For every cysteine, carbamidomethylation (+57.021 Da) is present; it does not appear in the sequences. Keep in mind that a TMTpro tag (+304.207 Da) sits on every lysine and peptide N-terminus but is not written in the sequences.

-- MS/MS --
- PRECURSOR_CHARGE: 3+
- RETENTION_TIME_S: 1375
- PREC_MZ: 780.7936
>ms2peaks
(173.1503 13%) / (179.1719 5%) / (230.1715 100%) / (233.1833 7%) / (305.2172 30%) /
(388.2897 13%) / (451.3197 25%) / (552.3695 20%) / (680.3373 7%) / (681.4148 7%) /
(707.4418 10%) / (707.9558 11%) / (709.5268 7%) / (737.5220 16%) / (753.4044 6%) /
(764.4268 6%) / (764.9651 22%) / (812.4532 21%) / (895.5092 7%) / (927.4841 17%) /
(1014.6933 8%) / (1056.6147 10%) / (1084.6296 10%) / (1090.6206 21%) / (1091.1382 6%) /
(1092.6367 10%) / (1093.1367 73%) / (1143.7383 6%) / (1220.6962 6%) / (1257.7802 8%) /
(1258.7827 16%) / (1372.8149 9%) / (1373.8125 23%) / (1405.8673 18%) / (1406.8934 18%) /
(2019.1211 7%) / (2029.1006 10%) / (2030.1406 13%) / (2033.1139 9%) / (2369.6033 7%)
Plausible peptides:
#1 KKEDDMETK (confidence 99%)
Calculated mass: 2339.3513 Da | Explained intensity: 27% | Protein's organism: Mus musculus | Measured neutral mass: 2339.359 Da | Order taken from the database: K2-D4
Peak labels:
ion	m/z
intact tag	305.2172
y1	451.3197
y2	552.3695
y3	681.4148
b4^2	707.4418
a1	709.5268
b1	737.5220
b5^2	764.9651
y4	812.4532
y5	927.4841

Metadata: The analysed material came from Mus musculus. Sample details: material: medial prefrontal cortex. Digestion of the proteins employed trypsin. The instrument used was Orbitrap Fusion Lumos.